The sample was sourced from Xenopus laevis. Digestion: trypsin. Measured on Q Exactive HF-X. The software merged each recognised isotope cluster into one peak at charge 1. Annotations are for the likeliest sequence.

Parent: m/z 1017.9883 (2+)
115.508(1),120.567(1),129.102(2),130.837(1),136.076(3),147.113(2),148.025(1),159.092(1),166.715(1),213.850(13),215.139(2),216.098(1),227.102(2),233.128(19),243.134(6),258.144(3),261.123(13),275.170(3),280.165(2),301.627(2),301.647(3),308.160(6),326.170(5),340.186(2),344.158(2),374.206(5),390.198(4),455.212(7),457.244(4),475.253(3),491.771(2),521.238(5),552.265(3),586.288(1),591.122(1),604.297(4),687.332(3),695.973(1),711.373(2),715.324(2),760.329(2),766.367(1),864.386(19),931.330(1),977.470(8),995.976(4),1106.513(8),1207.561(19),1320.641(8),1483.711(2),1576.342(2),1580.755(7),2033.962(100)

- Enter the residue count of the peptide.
  Number of residues: 17.

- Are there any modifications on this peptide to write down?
  Yes. Present: cyclisation to pyroglutamate on the N-terminus.

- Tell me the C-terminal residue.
  K = lysine.

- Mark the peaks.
  y1 +K 147.113 | y2 +Q 275.170 | y3 +D 390.198 | y4 +M 521.238 | y7 +SQQ 864.386 | y8 +I 977.470 | y9 +E 1106.513 | y10 +T 1207.561 | y11 +L 1320.641 | y12 +Y 1483.711 | y13 +P 1580.755 | b3 +[Gln->pyro-Glu]-QTL 326.170 | b4 +E 455.212 | b5 +P 552.265 | b6 +Y 715.324 | y1-H2O 129.102 | y2-NH3 258.144 | y6-NH3 760.329 | b3-H2O 308.160 | a6 687.332 | LEP internal 340.186 | SQQ internal 344.158 | PYL internal 374.206 | PYLT internal 475.253 | PYLTE internal 604.297 | imm(Y) 136.076

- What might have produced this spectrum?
  [Gln->pyro-Glu]-QTLEPYLTEISQQMDQK
How sure: 0.99

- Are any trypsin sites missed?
  The peptide contains none.